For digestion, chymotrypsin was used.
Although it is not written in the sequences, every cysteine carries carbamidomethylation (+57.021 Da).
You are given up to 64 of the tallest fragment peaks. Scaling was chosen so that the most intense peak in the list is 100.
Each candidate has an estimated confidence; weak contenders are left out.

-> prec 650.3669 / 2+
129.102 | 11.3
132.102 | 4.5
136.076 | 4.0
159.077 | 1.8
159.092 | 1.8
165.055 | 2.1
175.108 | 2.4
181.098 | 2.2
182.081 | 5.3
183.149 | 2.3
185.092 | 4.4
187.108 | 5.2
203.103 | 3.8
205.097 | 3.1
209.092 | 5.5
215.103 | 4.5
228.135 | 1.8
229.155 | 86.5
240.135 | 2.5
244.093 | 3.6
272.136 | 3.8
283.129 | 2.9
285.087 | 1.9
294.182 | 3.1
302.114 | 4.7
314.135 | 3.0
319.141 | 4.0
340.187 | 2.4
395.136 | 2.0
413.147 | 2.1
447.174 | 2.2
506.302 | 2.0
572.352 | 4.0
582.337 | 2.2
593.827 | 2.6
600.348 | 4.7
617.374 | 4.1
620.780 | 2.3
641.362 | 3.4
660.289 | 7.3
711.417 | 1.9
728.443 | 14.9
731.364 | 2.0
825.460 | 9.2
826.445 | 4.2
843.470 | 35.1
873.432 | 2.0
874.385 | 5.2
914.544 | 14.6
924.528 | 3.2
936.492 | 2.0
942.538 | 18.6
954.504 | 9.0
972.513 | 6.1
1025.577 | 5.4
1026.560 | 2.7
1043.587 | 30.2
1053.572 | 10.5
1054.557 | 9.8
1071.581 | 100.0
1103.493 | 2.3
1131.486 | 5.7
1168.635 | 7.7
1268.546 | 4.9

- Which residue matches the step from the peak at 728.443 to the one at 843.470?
  Delta = 115.027; match: aspartate (D) (residue mass 115.027).

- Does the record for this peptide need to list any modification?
  No, there is none to report.

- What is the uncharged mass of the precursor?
  Neutral mass = 2 × (m/z − 1.00728) = 1298.719 Da.

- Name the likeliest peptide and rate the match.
  RDSKLKDVEPL [confident]

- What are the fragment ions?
  132.102 → y1
187.108 → int DV-CO
215.103 → int DV
229.155 → y2
272.136 → b2
340.187 → y3-H2O
572.352 → a5
582.337 → b5-H2O
600.348 → b5
641.362 → parent-H2O++
711.417 → b6-NH3
728.443 → b6
825.460 → b7-H2O
826.445 → b7-NH3
843.470 → b7
914.544 → a8
924.528 → b8-H2O
942.538 → b8
1043.587 → a9
1053.572 → b9-H2O
1054.557 → b9-NH3
1071.581 → b9
1168.635 → b10

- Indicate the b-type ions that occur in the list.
  b2, b5, b6, b7, b8, b9 and b10.